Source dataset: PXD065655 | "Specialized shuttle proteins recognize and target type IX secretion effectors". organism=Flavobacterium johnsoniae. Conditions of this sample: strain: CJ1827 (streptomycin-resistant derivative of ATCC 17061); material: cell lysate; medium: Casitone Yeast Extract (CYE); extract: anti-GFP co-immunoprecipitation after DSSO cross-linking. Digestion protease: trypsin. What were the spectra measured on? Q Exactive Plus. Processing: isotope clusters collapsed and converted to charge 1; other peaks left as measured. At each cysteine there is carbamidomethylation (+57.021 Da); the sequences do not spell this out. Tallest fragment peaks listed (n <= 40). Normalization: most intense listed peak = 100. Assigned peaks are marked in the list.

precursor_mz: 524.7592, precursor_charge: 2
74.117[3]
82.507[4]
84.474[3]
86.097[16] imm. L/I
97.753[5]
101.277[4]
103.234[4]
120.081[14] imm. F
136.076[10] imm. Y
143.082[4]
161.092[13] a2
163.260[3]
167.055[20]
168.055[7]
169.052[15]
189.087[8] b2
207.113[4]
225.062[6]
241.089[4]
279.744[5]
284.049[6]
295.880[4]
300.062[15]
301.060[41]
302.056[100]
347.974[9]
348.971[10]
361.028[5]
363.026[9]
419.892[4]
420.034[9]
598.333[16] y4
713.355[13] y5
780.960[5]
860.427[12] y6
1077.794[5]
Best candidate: TSFDYFLR
Match probability: 90%
Molecular formula: C50H69N11O14
Theoretical neutral mass: 1047.5025 Da
Precursor mass error: +1.2 ppm
Intensity explained: 25%
Backbone bonds with an ion: 3 of 7
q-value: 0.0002
Protein match: DUF4846 domain-containing protein (SAMN05444388_11099, A0A1M5SRJ3)
Protein's organism: Flavobacterium johnsoniae
Neutral mass: 1047.504 Da